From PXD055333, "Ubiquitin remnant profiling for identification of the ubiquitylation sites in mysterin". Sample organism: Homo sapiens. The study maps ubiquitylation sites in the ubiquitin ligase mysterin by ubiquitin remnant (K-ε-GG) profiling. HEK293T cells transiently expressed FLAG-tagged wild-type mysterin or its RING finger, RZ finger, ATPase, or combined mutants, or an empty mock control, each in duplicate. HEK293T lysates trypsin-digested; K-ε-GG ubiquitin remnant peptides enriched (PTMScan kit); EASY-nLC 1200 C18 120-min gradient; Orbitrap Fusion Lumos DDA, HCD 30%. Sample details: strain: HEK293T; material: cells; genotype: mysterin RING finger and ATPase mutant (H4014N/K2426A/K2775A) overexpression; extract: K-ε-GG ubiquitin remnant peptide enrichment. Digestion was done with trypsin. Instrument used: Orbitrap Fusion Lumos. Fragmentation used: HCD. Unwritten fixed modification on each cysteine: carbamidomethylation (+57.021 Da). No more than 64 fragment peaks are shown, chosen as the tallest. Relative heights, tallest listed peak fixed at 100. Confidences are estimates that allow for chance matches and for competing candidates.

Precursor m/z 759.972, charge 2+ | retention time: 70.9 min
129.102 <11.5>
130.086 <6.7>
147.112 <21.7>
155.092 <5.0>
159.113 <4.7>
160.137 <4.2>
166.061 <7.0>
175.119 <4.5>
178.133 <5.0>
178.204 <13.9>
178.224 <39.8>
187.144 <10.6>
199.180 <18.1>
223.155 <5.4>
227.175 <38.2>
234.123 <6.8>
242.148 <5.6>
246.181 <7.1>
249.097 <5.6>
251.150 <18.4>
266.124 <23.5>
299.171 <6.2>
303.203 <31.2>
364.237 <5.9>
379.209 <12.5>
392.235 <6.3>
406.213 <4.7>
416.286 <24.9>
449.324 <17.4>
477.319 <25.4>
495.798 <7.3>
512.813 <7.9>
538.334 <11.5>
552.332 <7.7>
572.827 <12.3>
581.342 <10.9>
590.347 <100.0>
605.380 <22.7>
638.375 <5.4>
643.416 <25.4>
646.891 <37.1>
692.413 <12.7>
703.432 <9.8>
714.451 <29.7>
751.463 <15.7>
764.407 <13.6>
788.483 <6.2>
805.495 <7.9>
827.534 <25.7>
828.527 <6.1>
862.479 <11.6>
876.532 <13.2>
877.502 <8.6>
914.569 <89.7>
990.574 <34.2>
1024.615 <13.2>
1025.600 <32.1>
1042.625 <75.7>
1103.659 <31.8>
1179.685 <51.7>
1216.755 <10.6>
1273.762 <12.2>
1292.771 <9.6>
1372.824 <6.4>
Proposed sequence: LLIHQSLAGGIIGVK [confident]
Calculated monoisotopic mass: 1517.9293 Da | From protein: Heterogeneous nuclear ribonucleoprotein K (HNRNPK, P61978) | Position in protein: 149-163 | Protein's organism: Homo sapiens
Assigned peaks:
129.102 <11.5> (y1-18)
130.086 <6.7> (y1-17)
147.112 <21.7> (y1)
155.092 <5.0> (unassigned)
159.113 <4.7> (unassigned)
160.137 <4.2> (unassigned)
166.061 <7.0> (unassigned)
175.119 <4.5> (unassigned)
178.133 <5.0> (unassigned)
178.204 <13.9> (unassigned)
178.224 <39.8> (unassigned)
187.144 <10.6> (unassigned)
199.180 <18.1> (a2)
223.155 <5.4> (IH-28 internal)
227.175 <38.2> (b2)
234.123 <6.8> (unassigned)
242.148 <5.6> (LAG internal)
246.181 <7.1> (y2)
249.097 <5.6> (unassigned)
251.150 <18.4> (IH internal)
266.124 <23.5> (HQ internal)
299.171 <6.2> (LAGG internal)
303.203 <31.2> (y3)
364.237 <5.9> (LIH internal)
379.209 <12.5> (IHQ internal)
392.235 <6.3> (unassigned)
406.213 <4.7> (unassigned)
416.286 <24.9> (y4)
449.324 <17.4> (a4)
477.319 <25.4> (b4)
495.798 <7.3> (b10^2+)
512.813 <7.9> (y11-18^2+)
538.334 <11.5> (unassigned)
552.332 <7.7> (b11^2+)
572.827 <12.3> (unassigned)
581.342 <10.9> (y12-18^2+)
590.347 <100.0> (y12^2+)
605.380 <22.7> (b5)
638.375 <5.4> (y13-17^2+)
643.416 <25.4> (y7)
646.891 <37.1> (y13^2+)
692.413 <12.7> (b6)
703.432 <9.8> (y14^2+)
714.451 <29.7> (y8)
751.463 <15.7> (precursor-17^2+)
764.407 <13.6> (unassigned)
788.483 <6.2> (unassigned)
805.495 <7.9> (b7)
827.534 <25.7> (y9)
828.527 <6.1> (unassigned)
862.479 <11.6> (unassigned)
876.532 <13.2> (b8)
877.502 <8.6> (unassigned)
914.569 <89.7> (y10)
990.574 <34.2> (b10)
1024.615 <13.2> (y11-18)
1025.600 <32.1> (y11-17)
1042.625 <75.7> (y11)
1103.659 <31.8> (b11)
1179.685 <51.7> (y12)
1216.755 <10.6> (b12)
1273.762 <12.2> (b13)
1292.771 <9.6> (y13)
1372.824 <6.4> (b14)